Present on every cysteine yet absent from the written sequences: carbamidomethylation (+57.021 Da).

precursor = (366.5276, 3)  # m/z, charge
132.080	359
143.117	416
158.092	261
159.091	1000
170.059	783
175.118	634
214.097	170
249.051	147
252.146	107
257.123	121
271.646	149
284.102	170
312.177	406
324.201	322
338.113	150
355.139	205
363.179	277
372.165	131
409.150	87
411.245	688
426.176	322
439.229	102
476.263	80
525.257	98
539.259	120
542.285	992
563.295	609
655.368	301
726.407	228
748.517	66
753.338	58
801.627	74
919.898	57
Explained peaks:
y(1)-NH3 158.092
imm. W 159.091
y(1) 175.118
internal NAA 257.123
y(4)(2+) 271.646
b(2)-NH3 284.102
y(2) 312.177
b(3)-NH3 355.139
b(3) 372.165
y(3) 411.245
b(4)-NH3 426.176
y(4)-NH3 525.257
b(5)-NH3 539.259
y(4) 542.285
y(5) 655.368
y(6) 726.407
Top candidate: WNAAIMVHR
ID confidence: secure, 99%
Runners-up: nothing close
Mods: none
Intensity explained: 60%
Bonds covered: 6 of 8
Measured neutral mass: 1096.561 Da

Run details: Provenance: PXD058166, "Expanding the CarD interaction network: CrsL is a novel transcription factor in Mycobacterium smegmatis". Sample source (organism): Mycolicibacterium smegmatis. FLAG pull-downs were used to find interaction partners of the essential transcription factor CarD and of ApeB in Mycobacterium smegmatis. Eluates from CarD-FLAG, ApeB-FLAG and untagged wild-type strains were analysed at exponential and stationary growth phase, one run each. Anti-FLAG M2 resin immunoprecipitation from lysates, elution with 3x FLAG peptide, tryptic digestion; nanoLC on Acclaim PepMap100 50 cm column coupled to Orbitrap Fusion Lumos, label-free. Recorded for this sample: material: cells; genotype: wild type (untagged); time: stationary phase (24 h); medium: Middlebrook 7H9 with 0.2% glycerol and 0.05% Tween 80; extract: anti-FLAG immunoprecipitation eluate. Digestion enzyme: trypsin. Acquisition details: instrument Orbitrap Fusion Lumos, fragmentation HCD.